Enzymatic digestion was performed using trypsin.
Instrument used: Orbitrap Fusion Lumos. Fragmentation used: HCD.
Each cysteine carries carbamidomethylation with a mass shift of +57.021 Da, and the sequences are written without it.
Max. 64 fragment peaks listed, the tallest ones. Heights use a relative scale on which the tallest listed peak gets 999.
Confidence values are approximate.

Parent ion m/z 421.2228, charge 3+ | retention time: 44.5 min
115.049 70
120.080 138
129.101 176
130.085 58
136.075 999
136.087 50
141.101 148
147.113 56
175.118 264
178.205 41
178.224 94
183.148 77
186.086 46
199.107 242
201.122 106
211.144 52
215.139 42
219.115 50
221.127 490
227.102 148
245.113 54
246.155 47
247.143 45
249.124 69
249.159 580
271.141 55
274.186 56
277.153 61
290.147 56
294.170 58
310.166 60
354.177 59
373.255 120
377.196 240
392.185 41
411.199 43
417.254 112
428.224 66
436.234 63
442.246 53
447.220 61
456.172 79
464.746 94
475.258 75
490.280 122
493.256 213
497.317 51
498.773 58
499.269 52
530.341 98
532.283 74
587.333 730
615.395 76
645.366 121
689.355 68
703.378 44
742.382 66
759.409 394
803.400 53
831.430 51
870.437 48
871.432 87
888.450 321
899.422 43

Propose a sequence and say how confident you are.
YLPENDLK[GG]R (confident)

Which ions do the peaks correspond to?
Imm-Y = 136.08, y1 = 175.12, internal LP-CO = 183.15, internal PE-CO = 199.11, internal LP = 211.14, internal PE = 227.10, a2 = 249.16, b2 = 277.15, y2 = 417.25, internal PEND = 456.17, y7^2 = 493.26, y3 = 530.34, y4 = 645.37, y5-NH3 = 742.38, y5 = 759.41, y6-H2O = 870.44, y6-NH3 = 871.43, y6 = 888.45

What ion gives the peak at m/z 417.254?
The m/z 417.254 peak is y2, meaning the last 2 residues (KR), charge 1+.

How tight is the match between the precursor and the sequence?
The m/z calculates to 421.2227, so the error is +0.3 ppm.

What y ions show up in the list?
y1, y2, y3, y4, y5, y6 and y7.

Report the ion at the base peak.
Assignment for m/z 136.075: Imm-Y, i.e. the immonium ion of tyrosine.